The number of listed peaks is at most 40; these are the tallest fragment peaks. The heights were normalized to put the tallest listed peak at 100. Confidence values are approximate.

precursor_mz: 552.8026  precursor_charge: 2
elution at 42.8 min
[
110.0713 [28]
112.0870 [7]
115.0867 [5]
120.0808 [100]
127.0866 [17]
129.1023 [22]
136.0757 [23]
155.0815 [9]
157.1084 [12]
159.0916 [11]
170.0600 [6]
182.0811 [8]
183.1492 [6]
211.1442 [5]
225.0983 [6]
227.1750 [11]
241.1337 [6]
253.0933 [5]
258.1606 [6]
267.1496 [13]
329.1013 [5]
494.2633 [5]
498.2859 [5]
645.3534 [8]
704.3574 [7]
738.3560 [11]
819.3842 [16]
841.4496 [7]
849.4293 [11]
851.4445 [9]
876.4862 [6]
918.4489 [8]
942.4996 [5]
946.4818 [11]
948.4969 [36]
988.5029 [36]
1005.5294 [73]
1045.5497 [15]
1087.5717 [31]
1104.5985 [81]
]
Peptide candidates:
1. RPIMFRGEV, 99%
Mods: none | Theoretical neutral mass: 1103.5910 Da | Mass error: -0.3 ppm | Intensity explained: 40% | Cleavages seen: 6 of 8 | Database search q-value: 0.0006 | Protein match: Ras GTPase-activating protein-binding protein 1 (G3BP1, Q13283) | Location: 398-406 | Precursor neutral mass: 1103.591 Da | Stretches of unproven order: R6-E8
Fragment ions: 738.3560 = y(6), 851.4445 = y(7), 948.4969 = y(8), 498.2859 = b(4), 645.3534 = b(5), 494.2633 = b(8)^2, 241.1337 = b(4)-NH3^2, 841.4496 = b(7)-NH3, 1104.5985 = precursor, 112.0870 = Imm-R-NH3, 120.0808 = Imm-F

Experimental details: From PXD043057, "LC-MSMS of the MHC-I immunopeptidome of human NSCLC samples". Organism: Homo sapiens. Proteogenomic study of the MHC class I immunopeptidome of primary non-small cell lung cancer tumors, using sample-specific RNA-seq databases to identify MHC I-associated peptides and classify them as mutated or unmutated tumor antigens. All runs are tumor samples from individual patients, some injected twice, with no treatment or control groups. Sample conditions: material: lung tumor tissue; clinical group: non-small cell lung carcinoma; extract: MHC class I immunoprecipitation (W6/32), eluted peptides. The peptides went into the measurement without being digested by a protease. Recorded on orbitrap.